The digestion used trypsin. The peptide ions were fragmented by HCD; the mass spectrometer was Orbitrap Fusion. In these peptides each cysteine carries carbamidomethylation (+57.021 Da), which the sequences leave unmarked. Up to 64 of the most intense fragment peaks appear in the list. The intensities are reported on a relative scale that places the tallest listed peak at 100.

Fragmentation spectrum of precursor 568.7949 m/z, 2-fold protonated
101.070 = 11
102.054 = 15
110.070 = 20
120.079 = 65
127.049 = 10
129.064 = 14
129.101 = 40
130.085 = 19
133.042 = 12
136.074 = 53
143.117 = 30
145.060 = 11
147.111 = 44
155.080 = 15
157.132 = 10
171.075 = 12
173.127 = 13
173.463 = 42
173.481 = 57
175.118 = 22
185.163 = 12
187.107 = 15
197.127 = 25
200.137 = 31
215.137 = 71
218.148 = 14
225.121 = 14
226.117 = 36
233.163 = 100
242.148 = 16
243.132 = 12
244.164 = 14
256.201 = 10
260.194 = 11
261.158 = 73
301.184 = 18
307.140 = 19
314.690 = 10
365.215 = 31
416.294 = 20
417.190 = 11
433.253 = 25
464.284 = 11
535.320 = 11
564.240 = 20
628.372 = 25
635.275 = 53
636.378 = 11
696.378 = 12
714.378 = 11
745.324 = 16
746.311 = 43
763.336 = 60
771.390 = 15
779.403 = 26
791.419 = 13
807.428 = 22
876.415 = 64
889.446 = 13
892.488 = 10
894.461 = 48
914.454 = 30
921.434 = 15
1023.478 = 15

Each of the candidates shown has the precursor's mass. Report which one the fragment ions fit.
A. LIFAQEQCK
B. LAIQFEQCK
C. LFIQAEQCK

Option C: LFIQAEQCK. Compare the matched b and y ions: 5 for A, 4 for B and 8 for C.

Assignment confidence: almost certain
Peak labels:
- a2, 233.163
- b2, 261.158
- F immonium, 120.079
- y7, 876.415
- y6, 763.336
- y5, 635.275
- y1, 147.111
- y6-NH3, 746.311
- y1-H2O, 129.101
- y4, 564.240
- y1-NH3, 130.085
- y2, 307.140
- y6-H2O, 745.324
- y8, 1023.478
- E immonium, 102.054
- C(cam) immonium, 133.042
- y3-H2O, 417.190
- Q immonium, 101.070
Likely co-fragmented peptide: ELSGNTAVFAK (2+, m/z 568.80): y2 218.148, b2 243.132, y3 365.215, y4 464.284, y5 535.320, y8 807.428, y9 894.461